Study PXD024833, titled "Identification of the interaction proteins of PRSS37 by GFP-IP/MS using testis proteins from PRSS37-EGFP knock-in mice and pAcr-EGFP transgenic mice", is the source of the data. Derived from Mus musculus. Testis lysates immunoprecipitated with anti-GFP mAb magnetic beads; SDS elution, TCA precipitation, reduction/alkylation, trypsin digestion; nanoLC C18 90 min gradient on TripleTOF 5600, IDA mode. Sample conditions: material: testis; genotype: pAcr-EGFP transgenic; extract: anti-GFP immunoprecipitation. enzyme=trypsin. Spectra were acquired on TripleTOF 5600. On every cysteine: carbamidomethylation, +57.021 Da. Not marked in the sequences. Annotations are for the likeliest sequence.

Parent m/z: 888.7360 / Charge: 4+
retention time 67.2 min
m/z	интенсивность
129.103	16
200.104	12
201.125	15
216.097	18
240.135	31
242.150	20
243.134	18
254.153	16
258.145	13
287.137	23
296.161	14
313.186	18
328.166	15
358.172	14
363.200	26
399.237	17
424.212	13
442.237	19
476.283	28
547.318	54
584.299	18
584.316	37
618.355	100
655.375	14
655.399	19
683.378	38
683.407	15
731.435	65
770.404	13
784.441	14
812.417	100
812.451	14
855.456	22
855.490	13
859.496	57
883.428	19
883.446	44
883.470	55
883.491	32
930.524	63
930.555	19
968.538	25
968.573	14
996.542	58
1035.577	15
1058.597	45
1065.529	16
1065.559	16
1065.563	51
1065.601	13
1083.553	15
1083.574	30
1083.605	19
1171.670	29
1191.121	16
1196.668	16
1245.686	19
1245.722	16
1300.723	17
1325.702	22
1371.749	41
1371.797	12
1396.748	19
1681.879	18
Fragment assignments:
m/z 200.10: int(QA)
m/z 216.10: int(SQ)
m/z 240.14: int(EK-H2O)
m/z 242.15: int(LQ)
m/z 243.13: int(LE)
m/z 258.15: int(EK)
m/z 313.19: int(QAL)
m/z 358.17: int(ASQA)
m/z 363.20: y(3)+
m/z 399.24: b(3)+
m/z 442.24: b(8)++
m/z 476.28: y(4)+
m/z 547.32: y(5)+
m/z 584.32: b(5)+
m/z 618.36: y(6)+
m/z 683.38: b(6)+
m/z 731.44: y(7)+
m/z 812.42: b(7)+
m/z 859.50: y(8)+
m/z 883.47: b(8)+
m/z 930.52: y(9)+
m/z 996.54: b(9)+
m/z 1058.60: y(10)+
m/z 1065.56: b(10)-H2O+
m/z 1083.57: b(10)+
m/z 1171.67: y(11)+
m/z 1191.12: b(22)++
m/z 1196.67: b(11)+
m/z 1300.72: y(12)+
m/z 1325.70: b(12)+
m/z 1371.75: y(13)+
m/z 1396.75: b(13)+
Shortlist: {"RLEGQVEALSLEASQALQEKAELQAQLAALSTR": "secure, 99%"}
Modified residues: none; Error: +5.5 ppm; Source protein: Golgin subfamily A member 3 (Golga3, P55937); Species: Mus musculus